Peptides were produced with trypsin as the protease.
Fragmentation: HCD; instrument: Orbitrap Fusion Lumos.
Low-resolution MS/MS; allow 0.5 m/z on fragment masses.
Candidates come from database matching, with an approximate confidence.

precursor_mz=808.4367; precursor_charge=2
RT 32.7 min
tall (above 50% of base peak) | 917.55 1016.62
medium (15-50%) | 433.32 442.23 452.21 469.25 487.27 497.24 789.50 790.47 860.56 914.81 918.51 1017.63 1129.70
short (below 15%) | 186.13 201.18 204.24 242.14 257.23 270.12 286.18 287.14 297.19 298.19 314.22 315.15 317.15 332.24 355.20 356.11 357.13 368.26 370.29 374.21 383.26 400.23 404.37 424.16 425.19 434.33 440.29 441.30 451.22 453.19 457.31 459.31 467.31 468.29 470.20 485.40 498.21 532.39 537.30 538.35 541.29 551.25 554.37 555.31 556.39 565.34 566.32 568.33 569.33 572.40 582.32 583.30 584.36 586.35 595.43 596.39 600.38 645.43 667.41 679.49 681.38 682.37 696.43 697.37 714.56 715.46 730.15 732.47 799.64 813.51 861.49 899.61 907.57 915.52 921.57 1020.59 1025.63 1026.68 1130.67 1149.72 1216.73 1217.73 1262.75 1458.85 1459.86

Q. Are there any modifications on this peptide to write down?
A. Modifications to report: none.

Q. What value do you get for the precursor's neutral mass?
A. 1614.859 Da, which is the difference m/z − 1.00728 multiplied by 2.

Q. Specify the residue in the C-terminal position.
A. Lysine (K)

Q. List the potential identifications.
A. {"IGDNSIVGAGSLVTQGK": "99%"}

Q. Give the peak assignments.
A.
y10	917.55
y11	1016.62
y4	433.32
y11 13C	1017.63
y10 13C	918.51
y8	789.50
b5-H2O	469.25
y12	1129.70
b5	487.27
y8 13C	790.47
y9	860.56
y5	532.39
y3-NH3	315.15
y4 13C	434.33
y12 13C	1130.67
y3	332.24
b6-H2O	582.32
y13	1216.73
b4	400.23
a5 or y10^2	459.31
y2	204.24
y12^2	565.34
a6	572.40
y2-H2O	186.13
y13 13C	1217.73
b6	600.38
y9 13C	861.49
y7	732.47
b3	286.18
y6	645.43
b4-NH3	383.26
y3-H2O	314.22
b7-NH3	682.37
y10-H2O	899.61
b7-H2O	681.38